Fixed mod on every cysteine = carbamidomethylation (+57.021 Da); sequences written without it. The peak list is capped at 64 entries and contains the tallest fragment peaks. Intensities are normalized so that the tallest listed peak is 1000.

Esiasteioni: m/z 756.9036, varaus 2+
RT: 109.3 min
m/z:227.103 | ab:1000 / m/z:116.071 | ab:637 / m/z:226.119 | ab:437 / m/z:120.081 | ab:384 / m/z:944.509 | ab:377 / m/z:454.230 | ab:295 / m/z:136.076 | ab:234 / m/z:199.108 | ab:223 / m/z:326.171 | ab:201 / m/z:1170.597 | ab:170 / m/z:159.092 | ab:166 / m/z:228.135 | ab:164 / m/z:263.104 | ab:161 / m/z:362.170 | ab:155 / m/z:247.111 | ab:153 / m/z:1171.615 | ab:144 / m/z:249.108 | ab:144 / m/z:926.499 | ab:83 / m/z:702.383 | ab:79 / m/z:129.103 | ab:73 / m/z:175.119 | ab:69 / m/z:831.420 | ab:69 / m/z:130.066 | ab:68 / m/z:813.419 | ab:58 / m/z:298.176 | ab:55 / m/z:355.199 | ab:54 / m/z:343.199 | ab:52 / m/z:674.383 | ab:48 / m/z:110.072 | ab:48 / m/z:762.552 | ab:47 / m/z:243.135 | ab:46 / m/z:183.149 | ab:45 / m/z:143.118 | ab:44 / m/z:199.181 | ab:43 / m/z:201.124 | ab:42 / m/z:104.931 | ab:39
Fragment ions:
116.07	y1 +P
343.20	y3 +VQ
702.38	b7
944.51	b9 +LE
1170.60	b11 +PE
226.12	y2-H2O
227.10	y2-NH3
326.17	y3-NH3
454.23	y4-H2O
926.50	b9-H2O
183.15	a2
674.38	a7
199.11	internal PT
201.12	internal TV
228.14	internal VQ
243.14	internal LE
298.18	internal PTV
355.20	internal PTVG
120.08	F immonium
Peptide call: LPTVGSFLEPEVQP, fairly confident, 90%
PTMs: none
Chemical formula: C70H109N15O22
Monoisotopic mass: 1511.7872 Da
Precursor error: +3.6 ppm
Matched intensity: 72%
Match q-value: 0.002
Taxon: Paracoccus denitrificans
Observed mass: 1511.793 Da
Residues the ladder does not order: L1-F7, L8-E9, P10-E11, V12-Q13

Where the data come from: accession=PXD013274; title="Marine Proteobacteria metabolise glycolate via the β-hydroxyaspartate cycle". The analysed material came from Paracoccus denitrificans PD1222. The sample: strain: PD1222; material: cells; time: mid-exponential phase; extract: SDS lysate, tryptic peptides (SP3). The proteins underwent trypsin digestion. MS/MS acquired on Q Exactive.